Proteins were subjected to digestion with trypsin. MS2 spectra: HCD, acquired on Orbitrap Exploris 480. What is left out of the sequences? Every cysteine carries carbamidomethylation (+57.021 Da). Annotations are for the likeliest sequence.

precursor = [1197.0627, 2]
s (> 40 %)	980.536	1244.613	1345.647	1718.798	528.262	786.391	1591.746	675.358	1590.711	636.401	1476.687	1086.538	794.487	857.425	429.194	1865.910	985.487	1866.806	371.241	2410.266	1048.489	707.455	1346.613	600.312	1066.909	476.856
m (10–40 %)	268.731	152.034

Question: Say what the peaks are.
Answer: 371.241 [y3]; 600.312 [y5]; 786.391 [y6]; 857.425 [y7]; 985.487 [y9]; 1086.538 [y10]; 1244.613 [y12]; 1345.647 [y13]; 1476.687 [y14]; 1590.711 [y15]; 1718.798 [y16]; 429.194 [b4]; 528.262 [b5]; 1048.489 [b9]

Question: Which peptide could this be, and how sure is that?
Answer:
1. ADIEVFQNMTGTTGAAWNDPVR (prob. 99%)